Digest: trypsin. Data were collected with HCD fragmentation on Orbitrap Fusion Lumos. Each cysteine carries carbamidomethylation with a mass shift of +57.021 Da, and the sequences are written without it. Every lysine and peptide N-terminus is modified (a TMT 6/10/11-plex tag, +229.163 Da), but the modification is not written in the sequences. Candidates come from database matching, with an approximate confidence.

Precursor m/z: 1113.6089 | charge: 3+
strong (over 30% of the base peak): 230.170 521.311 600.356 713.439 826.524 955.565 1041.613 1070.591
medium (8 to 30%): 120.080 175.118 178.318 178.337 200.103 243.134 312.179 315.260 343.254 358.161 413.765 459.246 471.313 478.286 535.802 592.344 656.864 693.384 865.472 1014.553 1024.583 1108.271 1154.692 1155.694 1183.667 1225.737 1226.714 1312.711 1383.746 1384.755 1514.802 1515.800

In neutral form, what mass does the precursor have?
3337.805 Da, from (m/z − 1.00728) × 3.

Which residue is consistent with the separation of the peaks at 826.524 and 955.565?
The residue mass of glutamate (E) is 129.043, which matches the gap of 129.041.

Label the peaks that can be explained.
120.080 imm(F), 175.118 y1, 200.103 int. AQ, 230.170 tag ion, 243.134 int. EI, 312.179 y2, 315.260 a1, 343.254 b1, 358.161 int. IED, 459.246 y3, 471.313 b2, 521.311 y6^2+, 600.356 b3, 693.384 y9^2+, 713.439 b4, 826.524 b5, 955.565 b6, 1024.583 y6-17, 1041.613 y6, 1070.591 b7, 1154.692 y7, 1155.694 y7 isotope, 1183.667 b8, 1225.737 y8, 1312.711 b9, 1383.746 b10, 1384.755 b10 isotope, 1514.802 y10, 1515.800 y10 isotope

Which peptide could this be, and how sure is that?
1) IQEIIEDLEAQVTLECAIPQKFHR, probability 99%

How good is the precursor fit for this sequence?
Expected m/z 1113.6109; deviation -1.8 ppm.

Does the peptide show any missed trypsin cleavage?
Missed cleavage count: 1; located after K21.